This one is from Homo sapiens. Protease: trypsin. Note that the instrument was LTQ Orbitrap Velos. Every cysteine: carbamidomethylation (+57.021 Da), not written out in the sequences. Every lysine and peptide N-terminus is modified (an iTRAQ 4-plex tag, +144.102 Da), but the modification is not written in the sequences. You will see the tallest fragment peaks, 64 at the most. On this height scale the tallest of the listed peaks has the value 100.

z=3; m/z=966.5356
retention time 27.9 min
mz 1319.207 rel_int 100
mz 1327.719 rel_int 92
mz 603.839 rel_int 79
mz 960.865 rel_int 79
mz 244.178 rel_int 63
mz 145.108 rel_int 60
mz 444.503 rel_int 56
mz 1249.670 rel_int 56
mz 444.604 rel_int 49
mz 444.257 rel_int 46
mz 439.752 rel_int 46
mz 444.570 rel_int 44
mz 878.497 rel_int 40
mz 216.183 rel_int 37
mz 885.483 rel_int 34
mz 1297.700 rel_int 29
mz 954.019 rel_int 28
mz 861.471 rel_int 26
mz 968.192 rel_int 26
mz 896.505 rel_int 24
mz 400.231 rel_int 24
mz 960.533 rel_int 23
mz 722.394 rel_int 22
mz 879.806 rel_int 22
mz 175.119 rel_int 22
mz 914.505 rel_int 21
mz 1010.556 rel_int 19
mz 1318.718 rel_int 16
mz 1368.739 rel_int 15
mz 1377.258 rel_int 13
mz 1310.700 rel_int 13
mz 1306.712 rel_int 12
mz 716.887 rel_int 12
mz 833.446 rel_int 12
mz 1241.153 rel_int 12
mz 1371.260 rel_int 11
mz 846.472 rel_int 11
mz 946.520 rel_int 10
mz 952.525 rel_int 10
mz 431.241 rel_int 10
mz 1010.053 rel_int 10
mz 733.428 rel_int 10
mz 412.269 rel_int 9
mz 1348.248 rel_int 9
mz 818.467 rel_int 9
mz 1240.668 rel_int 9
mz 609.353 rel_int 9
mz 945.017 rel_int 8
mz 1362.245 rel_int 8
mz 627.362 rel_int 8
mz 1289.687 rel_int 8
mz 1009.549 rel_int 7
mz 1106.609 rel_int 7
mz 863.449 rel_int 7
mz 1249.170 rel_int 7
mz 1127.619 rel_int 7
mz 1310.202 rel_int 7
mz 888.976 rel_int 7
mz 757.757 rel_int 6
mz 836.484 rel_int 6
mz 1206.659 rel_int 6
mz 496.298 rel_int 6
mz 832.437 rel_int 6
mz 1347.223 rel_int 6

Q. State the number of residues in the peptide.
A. Residues: 23.

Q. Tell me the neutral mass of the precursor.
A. The value is 2896.585 Da, the product of (m/z − 1.00728) and 3.

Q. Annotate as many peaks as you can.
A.
- y1+, 175.119
- y3+, 400.231
- y7+, 878.497
- y7++, 439.752
- y8++, 496.298
- y10++, 603.839
- y12++, 716.887
- y14++, 896.505
- y16++, 1009.549
- y22++, 1327.719
- y22+++, 885.483
- b1+, 244.178
- b3+, 412.269
- b5+, 627.362
- b9+, 1106.609
- b11++, 733.428
- b13++, 846.472
- b15++, 954.019
- b16++, 1010.556
- b22++, 1362.245
- y7-NH3+, 861.471
- y7-NH3++, 431.241
- y18-NH3++, 1127.619
- y22-NH3++, 1319.207
- b5-H2O+, 609.353
- b15-H2O++, 945.017
- a1+, 216.183
- parent-H2O+++, 960.533
- parent-NH3+++, 960.865
- whole tag, 145.108
- y16++ M+1, 1010.053

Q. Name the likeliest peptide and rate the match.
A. VPASQPRPESKPESQIPPQRPQR
Probability correct: 0.99